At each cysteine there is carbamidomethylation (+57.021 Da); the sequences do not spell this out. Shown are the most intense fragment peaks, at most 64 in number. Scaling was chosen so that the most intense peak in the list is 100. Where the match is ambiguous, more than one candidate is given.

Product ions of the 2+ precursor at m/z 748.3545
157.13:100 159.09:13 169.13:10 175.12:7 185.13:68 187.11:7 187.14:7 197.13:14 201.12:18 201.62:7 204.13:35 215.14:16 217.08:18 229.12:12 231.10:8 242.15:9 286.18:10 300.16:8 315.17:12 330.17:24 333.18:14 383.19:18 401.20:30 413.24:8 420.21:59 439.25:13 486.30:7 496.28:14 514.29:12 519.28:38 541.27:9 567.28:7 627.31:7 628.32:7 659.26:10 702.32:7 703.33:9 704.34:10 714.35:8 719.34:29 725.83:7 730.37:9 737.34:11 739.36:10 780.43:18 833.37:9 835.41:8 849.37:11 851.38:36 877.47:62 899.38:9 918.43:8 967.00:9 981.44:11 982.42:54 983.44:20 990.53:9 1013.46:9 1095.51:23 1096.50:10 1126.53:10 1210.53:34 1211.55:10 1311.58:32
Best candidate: ALTDLMNW(diox)VSEGK - 90%
Modifications: dioxidation on W8
Formula: C64H102N16O23S
Explained intensity: 68%
Bonds covered: 10 of 12
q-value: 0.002
Observed mass: 1494.694 Da
Residues whose order the peaks leave open: A1-L2, G12-K13
What each peak is:
a2: 157.13
b2: 185.13
y4: 420.21
y8: 982.42
y5: 519.28
y7: 851.38
y2: 204.13
y10: 1210.53
y11: 1311.58
b4: 401.20
y6-H2O: 719.34
internal LTD: 330.17
y9: 1095.51
internal DL-CO: 201.12
b4-H2O: 383.19
internal TD: 217.08
internal LT: 215.14
b5-H2O: 496.28
internal LT-H2O: 197.13
y3: 333.18
imm W: 159.09
y3-H2O: 315.17
internal DL: 229.12
b5: 514.29
y6: 737.34
precursor-H2O^2: 739.36
b3: 286.18
y7-H2O: 833.37
b6-H2O: 627.31
y2-NH3: 187.11
internal LT-CO: 187.14

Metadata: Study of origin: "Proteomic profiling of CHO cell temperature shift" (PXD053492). Species of origin: Cricetulus griseus. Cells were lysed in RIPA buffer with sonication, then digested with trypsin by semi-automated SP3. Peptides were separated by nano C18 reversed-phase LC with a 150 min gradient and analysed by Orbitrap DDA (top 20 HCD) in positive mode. Experimental condition: strain: CHO-K1 (monoclonal antibody producing); material: cells; medium: SFM-II; treatment: temperature shift to 31 °C. Proteins were cut into peptides with trypsin. Spectra were recorded on Orbitrap Eclipse using HCD fragmentation.